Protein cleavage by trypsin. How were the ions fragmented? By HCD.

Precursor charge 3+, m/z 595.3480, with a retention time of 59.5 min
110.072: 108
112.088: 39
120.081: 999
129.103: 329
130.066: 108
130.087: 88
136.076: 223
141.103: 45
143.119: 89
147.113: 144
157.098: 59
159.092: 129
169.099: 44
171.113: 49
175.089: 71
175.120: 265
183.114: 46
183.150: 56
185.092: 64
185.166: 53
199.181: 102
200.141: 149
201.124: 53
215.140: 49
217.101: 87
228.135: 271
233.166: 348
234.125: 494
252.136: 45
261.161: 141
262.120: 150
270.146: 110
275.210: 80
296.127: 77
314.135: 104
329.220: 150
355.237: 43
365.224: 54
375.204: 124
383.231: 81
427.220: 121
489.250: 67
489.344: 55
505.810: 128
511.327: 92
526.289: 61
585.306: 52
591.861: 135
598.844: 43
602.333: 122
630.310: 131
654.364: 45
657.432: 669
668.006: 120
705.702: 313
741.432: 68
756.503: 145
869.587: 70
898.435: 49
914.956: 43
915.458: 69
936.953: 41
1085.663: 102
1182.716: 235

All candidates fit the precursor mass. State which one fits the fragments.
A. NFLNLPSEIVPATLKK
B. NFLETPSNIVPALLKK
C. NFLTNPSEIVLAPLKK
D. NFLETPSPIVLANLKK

The answer is NFLNLPSEIVPATLKK, option A. The b and y ion matches total 15 for A, 4 for B, 4 for C and 4 for D.

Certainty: firm
Explained peaks: 120.08 is Imm-F, 129.10 is y1-H2O, 130.09 is y1-NH3, 141.10 is PA-CO internal, 147.11 is y1, 157.10 is PS-CO internal, 169.10 is PA internal, 185.09 is PS internal, 200.14 is LN-CO internal, 215.14 is TL internal, 228.14 is LN internal, 233.17 is FL-CO internal, 234.13 is a2, 252.14 is PAT-H2O internal, 261.16 is FL internal, 262.12 is b2, 270.15 is PAT internal, 275.21 is y2, 296.13 is PSE-H2O internal, 314.14 is PSE internal, 329.22 is y6++, 375.20 is b3, 383.23 is PATL internal, 427.22 is LPSE internal, 489.25 is b4, 489.34 is y4, 511.33 is PATLK internal, 526.29 is PSEIV internal, 585.31 is b5-NH3, 591.86 is y11++, 602.33 is b5, 657.43 is y6, 756.50 is y7, 869.59 is y8, 898.44 is b8-NH3, 915.46 is b8, 1085.66 is y10, 1182.72 is y11